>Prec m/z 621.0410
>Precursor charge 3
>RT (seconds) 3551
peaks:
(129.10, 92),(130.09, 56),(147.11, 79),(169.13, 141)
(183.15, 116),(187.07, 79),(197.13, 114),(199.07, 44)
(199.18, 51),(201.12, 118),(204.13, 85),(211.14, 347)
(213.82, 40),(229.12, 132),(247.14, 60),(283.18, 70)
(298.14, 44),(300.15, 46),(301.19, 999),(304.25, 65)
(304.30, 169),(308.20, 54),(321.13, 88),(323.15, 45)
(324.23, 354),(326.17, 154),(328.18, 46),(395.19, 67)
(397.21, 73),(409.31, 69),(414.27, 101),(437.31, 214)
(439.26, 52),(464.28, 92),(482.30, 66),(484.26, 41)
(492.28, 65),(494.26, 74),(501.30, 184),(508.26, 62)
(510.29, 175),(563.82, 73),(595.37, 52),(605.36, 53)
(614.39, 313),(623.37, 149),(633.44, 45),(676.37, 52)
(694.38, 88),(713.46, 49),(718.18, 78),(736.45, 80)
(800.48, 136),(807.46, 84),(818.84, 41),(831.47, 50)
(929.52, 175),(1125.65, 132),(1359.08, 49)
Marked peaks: 147.11 y1 +K | 204.13 y2 +G | 301.19 y3 +P | 414.27 y4 +I | 501.30 y5 +S | 614.39 y6 +L | 713.46 y7 +V | 800.48 y8 +S | 929.52 y9 +E | 1125.65 y11 +PV | 187.07 b2 +AD | 300.15 b3 +L | 397.21 b4 +P | 510.29 b5 +L | 623.37 b6 +I | 736.45 b7 +I | 129.10 y1-H2O | 130.09 y1-NH3 | 283.18 y3-H2O | 492.28 b5-H2O | 605.36 b6-H2O | 482.30 a5 | 169.13 int PV-CO | 183.15 int LP-CO | 197.13 int PV | 201.12 int LS | 211.14 int LP | 229.12 int DL | 324.23 int LPL | 326.17 int DLP | 437.31 int LPLI | 439.26 int DLPL
Candidates, best first:
#1 ADLPLIIPVESVLSIPGK (confidence 99%)
Elemental formula: C87H149N19O25; Theoretical neutral mass: 1860.0972 Da; Precursor error: +2.1 ppm; Explained intensity: 74%; Cleavages seen: 15 of 17; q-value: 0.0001; Protein: Elongation factor Tu (TGGT1_262380, A0A125YIN4); Position in protein: 362-379; Species: Toxoplasma gondii; Observed mass: 1860.101 Da; Residues whose order the peaks leave open: A1-D2, P8-V9

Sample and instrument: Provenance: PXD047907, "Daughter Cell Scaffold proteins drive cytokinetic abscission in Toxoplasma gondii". Biological source: Toxoplasma gondii GT1. Recorded for this sample: material: tachyzoites. Digestion was done with trypsin. Acquisition was done on Q Exactive.